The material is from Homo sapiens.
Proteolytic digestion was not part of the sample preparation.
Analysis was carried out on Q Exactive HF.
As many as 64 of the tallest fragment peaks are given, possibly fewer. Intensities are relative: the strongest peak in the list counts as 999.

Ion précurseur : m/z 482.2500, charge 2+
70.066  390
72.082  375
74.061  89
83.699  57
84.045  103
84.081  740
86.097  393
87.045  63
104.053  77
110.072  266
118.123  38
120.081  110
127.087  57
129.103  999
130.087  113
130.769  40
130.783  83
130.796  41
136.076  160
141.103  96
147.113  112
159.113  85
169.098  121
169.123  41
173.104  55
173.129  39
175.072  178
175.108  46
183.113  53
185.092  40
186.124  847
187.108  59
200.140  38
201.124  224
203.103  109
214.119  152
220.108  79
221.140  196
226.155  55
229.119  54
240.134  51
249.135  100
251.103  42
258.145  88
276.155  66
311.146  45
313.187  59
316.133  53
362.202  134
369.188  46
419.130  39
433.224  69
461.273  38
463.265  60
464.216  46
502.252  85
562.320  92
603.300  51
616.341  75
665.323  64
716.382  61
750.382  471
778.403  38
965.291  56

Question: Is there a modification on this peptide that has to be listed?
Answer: No modifications to list.

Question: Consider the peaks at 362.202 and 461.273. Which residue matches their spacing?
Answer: A gap of 99.071 fits valine (V), residue mass 99.068.

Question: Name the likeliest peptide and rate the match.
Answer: NVGMTVSQK
Confidence: very high, 99%

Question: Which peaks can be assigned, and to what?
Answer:
72.082	Imm-V
74.061	Imm-T
84.045	Imm-Q-NH3
84.081	Imm-K-NH3
104.053	Imm-M
129.103	y1-H2O
130.087	y1-NH3
147.113	y1
186.124	a2
214.119	b2
258.145	y2-NH3
362.202	y3
461.273	y4
562.320	y5
750.382	y7

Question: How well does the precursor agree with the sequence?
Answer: The calculated value is m/z 482.2500, and the resulting error is -0.1 ppm.